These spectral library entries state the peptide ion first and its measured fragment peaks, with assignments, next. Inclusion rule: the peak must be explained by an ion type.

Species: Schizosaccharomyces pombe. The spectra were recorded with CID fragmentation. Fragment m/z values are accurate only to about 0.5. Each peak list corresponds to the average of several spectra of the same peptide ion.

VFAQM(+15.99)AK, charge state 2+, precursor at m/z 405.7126
712.3: 2 (y6 isotope), 711.4: 10 (y6), 565.3: 10 (y5 isotope), 564.2: 100 (y5), 494.3: 1 (y4 isotope), 493.2: 7 (y4), 365.1: 3 (y3), 318.2: 3 (b3),
247.1: 23 (b2), 219.1: 28 (a2), 120.1: 5 (immonium F)
How sure: fairly confident, 95%

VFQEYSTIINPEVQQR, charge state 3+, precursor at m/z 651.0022
1082.5: 7 (b9 isotope), 1081.7: 15 (b9), 968.5: 35 (b8), 870.5: 39 (y7), 855.5: 11 (b7), 853.2: 18 (y14^2+), 756.4: 100 (y6), 724.4: 7 (y12^2+),
667.3: 17 (b5), 641.3: 47 (y5-H2O), 548.8: 12 (y9^2+), 541.3: 16 (b9^2+), 530.4: 18 (y4), 435.8: 27 (y7^2+), 431.2: 12 (y3), 378.7: 42 (y6^2+)
How sure: confident, 99%

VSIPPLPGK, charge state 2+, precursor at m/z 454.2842
721.5: 11 (y7), 609.6: 4 (y6 isotope), 608.4: 100 (y6), 607.3: 9 (b6), 511.4: 4 (y5), 445.2: 21 (precursor-H2O^2+), 361.3: 21 (y7^2+), 304.8: 11 (y6^2+),
301.2: 8 (y3), 300.1: 4 (b3), 282.2: 26 (b3-H2O)
How sure: confident, 99%

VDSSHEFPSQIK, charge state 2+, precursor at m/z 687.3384
1227.7: 7 (b11), 1115.6: 8 (b10 isotope), 1114.5: 12 (b10), 986.5: 8 (b9), 985.5: 7 (y8), 899.5: 4 (b8), 849.5: 14 (y7 isotope), 848.4: 36 (y7),
830.4: 15 (y7-H2O), 802.3: 37 (b7), 774.4: 7 (a7), 720.5: 19 (y6 isotope), 719.5: 57 (y6), 702.5: 7 (y6-NH3), 701.4: 6 (y6-H2O), 678.3: 60 (precursor-H2O^2+),
655.3: 29 (b6), 638.0: 19 (y11^2+), 637.2: 8 (b6-H2O), 627.3: 5 (a6), 580.4: 100 (y10^2+), 573.3: 18 (y5 isotope), 572.4: 60 (y5), 571.4: 18 (y10-H2O^2+),
526.2: 7 (b5), 493.4: 35 (y8^2+), 475.5: 9 (y4), 458.3: 7 (y4-NH3), 260.1: 8 (y2)
How sure: confident, 99%